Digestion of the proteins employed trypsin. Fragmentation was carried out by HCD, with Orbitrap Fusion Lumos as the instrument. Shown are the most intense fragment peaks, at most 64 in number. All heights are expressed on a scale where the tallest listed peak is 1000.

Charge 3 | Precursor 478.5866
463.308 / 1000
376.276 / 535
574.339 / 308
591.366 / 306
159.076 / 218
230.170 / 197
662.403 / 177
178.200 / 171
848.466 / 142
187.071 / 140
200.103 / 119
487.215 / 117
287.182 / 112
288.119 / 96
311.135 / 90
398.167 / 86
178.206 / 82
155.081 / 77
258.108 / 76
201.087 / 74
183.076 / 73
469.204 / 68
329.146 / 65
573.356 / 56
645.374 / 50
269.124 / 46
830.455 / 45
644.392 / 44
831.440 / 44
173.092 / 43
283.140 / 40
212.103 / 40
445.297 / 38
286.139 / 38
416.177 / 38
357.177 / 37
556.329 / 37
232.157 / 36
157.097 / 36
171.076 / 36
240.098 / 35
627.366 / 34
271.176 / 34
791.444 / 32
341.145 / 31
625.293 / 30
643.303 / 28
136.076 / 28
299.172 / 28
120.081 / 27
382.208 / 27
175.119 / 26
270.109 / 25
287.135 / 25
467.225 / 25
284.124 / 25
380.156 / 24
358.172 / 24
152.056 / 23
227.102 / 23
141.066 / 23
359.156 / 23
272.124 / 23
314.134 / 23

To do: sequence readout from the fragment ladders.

The precursor at m/z 478.5866 with charge 3+ has a neutral mass of 1432.738 Da.

y series, reading in from the C-terminus, initial value water plus a proton (19.018):
y1 376.276: +357.258 = K(+229.16)
y2 463.308: +87.032 = S
y3 591.366: +128.058 = Q
y4 662.403: +71.037 = A
y5 791.444: +129.041 = E
y6 848.466: +57.022 = G
Spacing between the final y ion and MH+: 585.28 = a stretch of undetermined residues

b ions: N-terminus first, starting mass one proton (1.007):
b2 159.076: +158.069 = a gap that could be A + S, or G + T
b3 288.119: +129.043 = E
b4 359.156: +71.037 = A
b5 416.177: +57.021 = G
b6 487.215: +71.038 = A
b ion 643.303: +156.088 = a gap that could be R, or G + V

Between the cleavages of b 487.215 and y 848.466, by the precursor mass: 99.07 = V

Result: <gap 158.069>EAGAVGEAQSK[+229.1629], incomplete where a mass is shown.

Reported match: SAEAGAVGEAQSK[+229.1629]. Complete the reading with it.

158.069 = SA (calculated 158.069)
Whole peptide: calculated 1432.736 Da, measured 1432.738.

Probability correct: 99%
Peak identities:
141.066: b(2)-18
157.097: internal VG
159.076: b(2)
173.092: internal AE-28
183.076: internal AE-18
187.071: internal GE
200.103: internal AQ
201.087: internal AE
230.170: tag ion
232.157: y(2)(2+)
240.098: internal EAG-18
258.108: internal EAG
269.124: internal AQS-18
270.109: b(3)-18
272.124: internal AEA
286.139: internal VGE
287.135: internal AQS
287.182: y(3)-18(2+)
288.119: b(3)
299.172: internal AGAV
311.135: internal EAQ-18
329.146: internal EAQ
341.145: b(4)-18
357.177: internal AVGE
359.156: b(4)
376.276: y(1)
398.167: b(5)-18
416.177: b(5)
445.297: y(2)-18
463.308: y(2)
469.204: b(6)-18
487.215: b(6)
573.356: y(3)-18
574.339: y(3)-17
591.366: y(3)
625.293: b(8)-18
643.303: b(8)
644.392: y(4)-18
645.374: y(4)-17
662.403: y(4)
791.444: y(5)
830.455: y(6)-18
831.440: y(6)-17
848.466: y(6)